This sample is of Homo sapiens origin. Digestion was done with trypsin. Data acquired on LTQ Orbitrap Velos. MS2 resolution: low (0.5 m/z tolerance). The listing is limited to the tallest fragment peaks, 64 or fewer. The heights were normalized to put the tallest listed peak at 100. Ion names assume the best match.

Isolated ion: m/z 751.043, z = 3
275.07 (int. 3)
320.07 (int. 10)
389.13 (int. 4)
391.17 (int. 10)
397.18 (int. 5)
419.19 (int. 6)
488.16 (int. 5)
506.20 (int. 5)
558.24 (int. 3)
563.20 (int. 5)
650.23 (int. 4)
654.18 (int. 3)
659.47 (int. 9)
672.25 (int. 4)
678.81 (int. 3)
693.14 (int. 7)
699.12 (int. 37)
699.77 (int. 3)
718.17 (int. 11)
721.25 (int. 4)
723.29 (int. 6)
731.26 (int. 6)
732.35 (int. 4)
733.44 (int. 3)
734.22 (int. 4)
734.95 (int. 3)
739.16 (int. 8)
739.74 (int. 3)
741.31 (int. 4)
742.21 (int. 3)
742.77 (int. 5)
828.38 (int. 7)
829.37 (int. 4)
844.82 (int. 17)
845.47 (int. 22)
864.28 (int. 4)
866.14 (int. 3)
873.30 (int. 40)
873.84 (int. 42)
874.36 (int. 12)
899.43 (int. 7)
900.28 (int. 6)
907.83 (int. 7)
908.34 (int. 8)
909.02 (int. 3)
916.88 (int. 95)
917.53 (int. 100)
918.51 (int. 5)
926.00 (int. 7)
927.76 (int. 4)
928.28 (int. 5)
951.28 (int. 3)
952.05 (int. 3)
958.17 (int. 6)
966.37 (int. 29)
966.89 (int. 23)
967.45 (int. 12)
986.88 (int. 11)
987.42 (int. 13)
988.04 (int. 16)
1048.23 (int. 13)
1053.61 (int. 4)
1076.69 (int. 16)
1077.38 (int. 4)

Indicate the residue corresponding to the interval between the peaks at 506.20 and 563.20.
A gap of 57.00 fits glycine (G), residue mass 57.02.

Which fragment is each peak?
y3 +HLK 397.18; y11²⁺ 659.47; y14²⁺ +WGQ 844.82; y15²⁺ +G 873.84; y16²⁺ +S 916.88; y17²⁺ +V 966.37; y18²⁺ +Y 1048.23; y19²⁺ +G 1076.69; y19³⁺ 718.17; b3 +VGY 320.07; b4 +V 419.19; b5 +S 506.20; b6 +G 563.20; b18-H2O²⁺ 987.42; a4 391.17; y18³⁺ or b13²⁺ 699.12

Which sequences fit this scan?
1. VGYVSGWGQSDNFKLTDHLK (confident, 99%)

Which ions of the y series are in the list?
y3, y11, y14, y15, y16, y17, y18 and y19.

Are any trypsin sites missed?
The sequence shows 1: after K14.

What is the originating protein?
Haptoglobin-related protein (HPR, P00739), residues 220 to 239.

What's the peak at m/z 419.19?
m/z 419.19 is due to b4, that is, the first 4 residues (VGYV), charge 1+.